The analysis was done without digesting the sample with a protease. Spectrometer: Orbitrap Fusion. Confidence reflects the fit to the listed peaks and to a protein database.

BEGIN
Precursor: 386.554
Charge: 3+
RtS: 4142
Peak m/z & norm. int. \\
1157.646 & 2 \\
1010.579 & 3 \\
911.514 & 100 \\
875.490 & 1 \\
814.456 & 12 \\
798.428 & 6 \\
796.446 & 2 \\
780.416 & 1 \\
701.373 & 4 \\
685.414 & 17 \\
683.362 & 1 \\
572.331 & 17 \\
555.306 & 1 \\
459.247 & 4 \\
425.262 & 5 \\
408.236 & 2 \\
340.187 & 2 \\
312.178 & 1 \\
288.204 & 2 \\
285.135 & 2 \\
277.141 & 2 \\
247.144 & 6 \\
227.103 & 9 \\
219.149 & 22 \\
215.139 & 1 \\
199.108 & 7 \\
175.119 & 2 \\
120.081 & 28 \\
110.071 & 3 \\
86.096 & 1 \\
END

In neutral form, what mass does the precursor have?
Neutral mass = 3 × (m/z − 1.00728) = 1156.640 Da.

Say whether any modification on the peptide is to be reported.
No, none to report.

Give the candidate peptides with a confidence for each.
FVPEIFHRI (99%)

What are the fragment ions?
288.20 y(2)
425.26 y(3)
572.33 y(4)
685.41 y(5)
814.46 y(6)
911.51 y(7)
1010.58 y(8)
247.14 b(2)
408.24 y(3)-NH3
555.31 y(4)-NH3
796.45 y(6)-H2O
219.15 a(2)
1157.65 precursor
199.11 internal-PE-CO
227.10 internal-PE
285.14 internal-FH
340.19 internal-PEI
780.42 internal-PEIFHR
86.10 immonium L/I
110.07 immonium H
120.08 immonium F

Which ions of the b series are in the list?
b2.

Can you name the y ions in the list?
y2, y3, y4, y5, y6, y7 and y8.